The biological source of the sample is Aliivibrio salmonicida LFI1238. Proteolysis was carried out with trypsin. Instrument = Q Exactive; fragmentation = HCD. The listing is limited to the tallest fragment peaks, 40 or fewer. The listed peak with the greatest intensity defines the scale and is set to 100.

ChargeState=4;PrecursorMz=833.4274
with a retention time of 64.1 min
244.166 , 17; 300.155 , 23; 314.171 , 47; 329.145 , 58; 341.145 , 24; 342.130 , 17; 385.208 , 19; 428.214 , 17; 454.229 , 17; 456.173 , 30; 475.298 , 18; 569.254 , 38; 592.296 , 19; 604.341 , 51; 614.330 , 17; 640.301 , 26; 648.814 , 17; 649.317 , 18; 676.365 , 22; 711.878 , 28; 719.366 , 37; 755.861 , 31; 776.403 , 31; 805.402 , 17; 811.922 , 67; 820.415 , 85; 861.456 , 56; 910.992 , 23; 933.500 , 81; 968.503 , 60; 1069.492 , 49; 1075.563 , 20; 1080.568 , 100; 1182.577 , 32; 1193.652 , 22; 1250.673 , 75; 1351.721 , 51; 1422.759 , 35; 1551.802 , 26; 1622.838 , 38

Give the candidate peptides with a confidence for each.
#1 NPEDLKWDAINVDVVAEATGLFLTDETARK [99%]

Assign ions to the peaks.
1080.57 y_9; 820.42 y_7; 933.50 y_8; 1250.67 y_11; 811.92 y_15^2+; 968.50 y_18^2+; 329.15 int(NVD); 861.46 y_16^2+; 604.34 y_5; 1351.72 y_12; 1069.49 b_9; 314.17 int(VDV); 1622.84 y_15; 569.25 b_5; 719.37 y_6; 1422.76 y_13; 1182.58 b_10; 755.86 b_13^2+; 776.40 y_14^2+; 456.17 b_4; 711.88 y_13^2+; 1551.80 y_14; 640.30 b_11-17^2+; 341.15 b_3; 300.16 int(DAI); 910.99 y_17^2+; 1193.65 y_10; 676.37 y_12^2+; 385.21 int(DVVA); 649.32 b_11^2+ M+1; 475.30 y_4; 648.81 b_11^2+; 428.21 int(NVDV); 342.13 int(PED); 805.40 b_14^2+

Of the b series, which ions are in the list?
b3, b4, b5, b9, b10, b11, b13 and b14.